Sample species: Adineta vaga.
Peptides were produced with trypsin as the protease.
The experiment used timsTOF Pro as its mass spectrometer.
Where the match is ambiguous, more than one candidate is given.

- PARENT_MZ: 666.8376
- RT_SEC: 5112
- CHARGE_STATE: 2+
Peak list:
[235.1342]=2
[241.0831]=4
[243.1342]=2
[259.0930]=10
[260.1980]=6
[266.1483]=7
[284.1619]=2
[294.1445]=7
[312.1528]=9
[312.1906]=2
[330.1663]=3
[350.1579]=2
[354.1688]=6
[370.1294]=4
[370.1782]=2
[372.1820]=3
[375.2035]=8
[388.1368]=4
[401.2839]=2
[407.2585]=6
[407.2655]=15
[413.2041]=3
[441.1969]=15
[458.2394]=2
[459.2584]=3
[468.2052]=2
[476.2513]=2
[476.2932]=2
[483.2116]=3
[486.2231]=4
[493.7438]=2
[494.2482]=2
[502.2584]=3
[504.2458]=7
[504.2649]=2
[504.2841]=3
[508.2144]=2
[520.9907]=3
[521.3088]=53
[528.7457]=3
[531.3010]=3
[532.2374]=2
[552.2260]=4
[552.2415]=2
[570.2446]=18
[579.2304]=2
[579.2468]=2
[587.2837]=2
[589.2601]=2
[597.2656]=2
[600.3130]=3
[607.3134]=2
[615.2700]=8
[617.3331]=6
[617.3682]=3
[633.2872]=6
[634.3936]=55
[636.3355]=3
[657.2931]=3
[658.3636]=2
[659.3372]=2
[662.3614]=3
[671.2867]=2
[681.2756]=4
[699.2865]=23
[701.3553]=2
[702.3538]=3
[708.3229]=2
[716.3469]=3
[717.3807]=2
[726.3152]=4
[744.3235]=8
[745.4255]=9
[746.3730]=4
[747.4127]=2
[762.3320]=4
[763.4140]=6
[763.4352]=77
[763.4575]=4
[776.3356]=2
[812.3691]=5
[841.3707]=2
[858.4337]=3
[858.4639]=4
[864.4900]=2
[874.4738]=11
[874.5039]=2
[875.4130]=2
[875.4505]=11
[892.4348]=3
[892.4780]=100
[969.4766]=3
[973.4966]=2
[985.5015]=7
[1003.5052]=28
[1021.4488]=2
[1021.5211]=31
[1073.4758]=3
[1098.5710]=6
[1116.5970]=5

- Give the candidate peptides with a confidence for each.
  (pyro)-QSLEEEINFLK - secure, 99%

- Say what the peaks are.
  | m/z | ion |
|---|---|
| 241.0831 | internal-EE-H2O |
| 243.1342 | internal-LE |
| 259.0930 | internal-EE |
| 260.1980 | y2+ |
| 284.1619 | a3+ |
| 294.1445 | b3-H2O+ |
| 312.1528 | b3+ |
| 330.1663 | internal-SLE |
| 375.2035 | internal-INF |
| 388.1368 | internal-EEE |
| 407.2655 | y3+ |
| 413.2041 | a4+ |
| 441.1969 | b4+ |
| 486.2231 | internal-EEIN |
| 502.2584 | y8-H2O++ |
| 504.2458 | internal-EINF |
| 504.2841 | y4-NH3+ |
| 521.3088 | y4+ |
| 552.2260 | b5-H2O+ |
| 570.2446 | b5+ |
| 617.3682 | y5-NH3+ |
| 634.3936 | y5+ |
| 671.2867 | a6+ |
| 681.2756 | b6-H2O+ |
| 699.2865 | b6+ |
| 745.4255 | y6-H2O+ |
| 763.4352 | y6+ |
| 812.3691 | b7+ |
| 874.4738 | y7-H2O+ |
| 875.4505 | y7-NH3+ |
| 892.4780 | y7+ |
| 1003.5052 | y8-H2O+ |
| 1021.5211 | y8+ |
| 1073.4758 | b9+ |
| 1116.5970 | y9-H2O+ |

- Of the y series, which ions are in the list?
  y2, y3, y4, y5, y6, y7 and y8.

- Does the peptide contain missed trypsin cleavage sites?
  Zero.